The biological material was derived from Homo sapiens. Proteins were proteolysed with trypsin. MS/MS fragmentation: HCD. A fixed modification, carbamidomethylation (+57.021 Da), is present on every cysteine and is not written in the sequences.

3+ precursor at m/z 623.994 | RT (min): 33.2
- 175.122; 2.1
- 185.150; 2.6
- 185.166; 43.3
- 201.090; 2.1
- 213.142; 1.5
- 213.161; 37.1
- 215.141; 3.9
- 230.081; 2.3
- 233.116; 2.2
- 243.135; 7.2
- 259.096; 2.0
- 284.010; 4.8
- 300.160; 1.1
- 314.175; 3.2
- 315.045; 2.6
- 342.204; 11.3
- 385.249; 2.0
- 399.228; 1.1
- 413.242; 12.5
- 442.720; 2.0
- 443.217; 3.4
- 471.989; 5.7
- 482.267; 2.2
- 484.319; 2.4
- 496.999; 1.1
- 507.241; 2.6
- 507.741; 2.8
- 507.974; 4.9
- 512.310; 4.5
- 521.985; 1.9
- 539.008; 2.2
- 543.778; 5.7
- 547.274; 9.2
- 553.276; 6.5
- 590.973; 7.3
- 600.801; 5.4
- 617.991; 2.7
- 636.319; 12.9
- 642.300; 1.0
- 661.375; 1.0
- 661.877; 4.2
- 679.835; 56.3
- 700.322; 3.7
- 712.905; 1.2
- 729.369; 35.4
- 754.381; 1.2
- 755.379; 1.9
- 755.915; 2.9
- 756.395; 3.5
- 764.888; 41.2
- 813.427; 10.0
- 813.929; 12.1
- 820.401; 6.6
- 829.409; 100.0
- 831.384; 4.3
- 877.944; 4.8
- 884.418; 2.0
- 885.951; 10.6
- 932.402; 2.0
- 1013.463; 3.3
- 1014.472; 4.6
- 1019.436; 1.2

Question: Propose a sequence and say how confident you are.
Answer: VLEAVSANPGRFHTSER, 99%

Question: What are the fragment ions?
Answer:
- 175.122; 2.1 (y1+)
- 185.150; 2.6 (?)
- 185.166; 43.3 (a2+)
- 201.090; 2.1 (?)
- 213.142; 1.5 (?)
- 213.161; 37.1 (b2+)
- 215.141; 3.9 (internal LE-CO)
- 230.081; 2.3 (?)
- 233.116; 2.2 (?)
- 243.135; 7.2 (internal LE)
- 259.096; 2.0 (?)
- 284.010; 4.8 (?)
- 300.160; 1.1 (?)
- 314.175; 3.2 (internal LEA)
- 315.045; 2.6 (?)
- 342.204; 11.3 (b3+)
- 385.249; 2.0 (a4+)
- 399.228; 1.1 (?)
- 413.242; 12.5 (b4+)
- 442.720; 2.0 (?)
- 443.217; 3.4 (?)
- 471.989; 5.7 (?)
- 482.267; 2.2 (?)
- 484.319; 2.4 (a5+)
- 496.999; 1.1 (?)
- 507.241; 2.6 (?)
- 507.741; 2.8 (?)
- 507.974; 4.9 (?)
- 512.310; 4.5 (b5+)
- 521.985; 1.9 (?)
- 539.008; 2.2 (?)
- 543.778; 5.7 (y9++)
- 547.274; 9.2 (?)
- 553.276; 6.5 (y15+++)
- 590.973; 7.3 (y16+++)
- 600.801; 5.4 (y10++)
- 617.991; 2.7 (precursor-H2O+++)
- 636.319; 12.9 (y11++)
- 642.300; 1.0 (?)
- 661.375; 1.0 (?)
- 661.877; 4.2 (?)
- 679.835; 56.3 (y12++)
- 700.322; 3.7 (?)
- 712.905; 1.2 (?)
- 729.369; 35.4 (y13++)
- 754.381; 1.2 (?)
- 755.379; 1.9 (?)
- 755.915; 2.9 (?)
- 756.395; 3.5 (?)
- 764.888; 41.2 (y14++)
- 813.427; 10.0 (?)
- 813.929; 12.1 (?)
- 820.401; 6.6 (y15-H2O++)
- 829.409; 100.0 (y15++)
- 831.384; 4.3 (?)
- 877.944; 4.8 (?)
- 884.418; 2.0 (?)
- 885.951; 10.6 (y16++)
- 932.402; 2.0 (?)
- 1013.463; 3.3 (?)
- 1014.472; 4.6 (?)
- 1019.436; 1.2 (?)